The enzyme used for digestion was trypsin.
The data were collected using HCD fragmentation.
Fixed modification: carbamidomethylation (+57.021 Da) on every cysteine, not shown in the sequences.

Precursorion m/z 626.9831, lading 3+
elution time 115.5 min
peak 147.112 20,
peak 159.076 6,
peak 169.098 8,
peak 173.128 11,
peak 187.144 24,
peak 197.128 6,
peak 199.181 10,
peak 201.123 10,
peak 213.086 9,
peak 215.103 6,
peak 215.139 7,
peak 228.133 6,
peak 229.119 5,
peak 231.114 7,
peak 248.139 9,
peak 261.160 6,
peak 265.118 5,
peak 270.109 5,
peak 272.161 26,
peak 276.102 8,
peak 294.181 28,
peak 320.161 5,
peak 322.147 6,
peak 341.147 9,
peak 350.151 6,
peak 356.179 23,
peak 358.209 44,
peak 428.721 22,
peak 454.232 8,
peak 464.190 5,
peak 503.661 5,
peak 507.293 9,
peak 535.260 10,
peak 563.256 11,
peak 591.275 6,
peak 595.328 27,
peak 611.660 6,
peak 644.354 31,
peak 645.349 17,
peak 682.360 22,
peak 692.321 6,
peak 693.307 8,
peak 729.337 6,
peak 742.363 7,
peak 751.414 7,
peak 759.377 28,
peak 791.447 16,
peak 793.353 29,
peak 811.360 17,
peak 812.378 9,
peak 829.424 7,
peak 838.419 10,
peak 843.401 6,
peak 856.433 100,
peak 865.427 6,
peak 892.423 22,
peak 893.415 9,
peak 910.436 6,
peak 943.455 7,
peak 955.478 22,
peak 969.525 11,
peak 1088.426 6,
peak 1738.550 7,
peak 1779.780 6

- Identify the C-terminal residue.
  That is lysine (K).

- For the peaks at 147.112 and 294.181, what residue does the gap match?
  Spacing 147.069 -> phenylalanine (F), residue mass 147.068.

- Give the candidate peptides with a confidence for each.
  QFVDTYGVIPDHNVFK, 0.99

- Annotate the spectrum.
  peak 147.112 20 [y1],
peak 159.076 6 [n/a],
peak 169.098 8 [n/a],
peak 173.128 11 [n/a],
peak 187.144 24 [n/a],
peak 197.128 6 [y3++],
peak 199.181 10 [n/a],
peak 201.123 10 [n/a],
peak 213.086 9 [internal PD],
peak 215.103 6 [internal VD],
peak 215.139 7 [n/a],
peak 228.133 6 [n/a],
peak 229.119 5 [n/a],
peak 231.114 7 [n/a],
peak 248.139 9 [a2],
peak 261.160 6 [n/a],
peak 265.118 5 [internal TY],
peak 270.109 5 [n/a],
peak 272.161 26 [n/a],
peak 276.102 8 [n/a],
peak 294.181 28 [y2],
peak 320.161 5 [internal YGV],
peak 322.147 6 [n/a],
peak 341.147 9 [n/a],
peak 350.151 6 [n/a],
peak 356.179 23 [n/a],
peak 358.209 44 [n/a],
peak 428.721 22 [y7++],
peak 454.232 8 [n/a],
peak 464.190 5 [internal PDHN],
peak 503.661 5 [n/a],
peak 507.293 9 [y4],
peak 535.260 10 [n/a],
peak 563.256 11 [internal PDHNV],
peak 591.275 6 [b5],
peak 595.328 27 [n/a],
peak 611.660 6 [n/a],
peak 644.354 31 [y5],
peak 645.349 17 [n/a],
peak 682.360 22 [n/a],
peak 692.321 6 [n/a],
peak 693.307 8 [n/a],
peak 729.337 6 [n/a],
peak 742.363 7 [y6-NH3],
peak 751.414 7 [n/a],
peak 759.377 28 [y6],
peak 791.447 16 [n/a],
peak 793.353 29 [b7-H2O],
peak 811.360 17 [b7],
peak 812.378 9 [n/a],
peak 829.424 7 [n/a],
peak 838.419 10 [y7-H2O],
peak 843.401 6 [n/a],
peak 856.433 100 [y7],
peak 865.427 6 [n/a],
peak 892.423 22 [b8-H2O],
peak 893.415 9 [b8-NH3],
peak 910.436 6 [b8],
peak 943.455 7 [n/a],
peak 955.478 22 [n/a],
peak 969.525 11 [y8],
peak 1088.426 6 [n/a],
peak 1738.550 7 [n/a],
peak 1779.780 6 [n/a]

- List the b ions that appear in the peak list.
  b5, b7 and b8.

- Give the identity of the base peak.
  The annotation at m/z 856.433 is y7, which stands for the last 7 residues (PDHNVFK), charge 1+.

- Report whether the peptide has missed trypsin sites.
  No.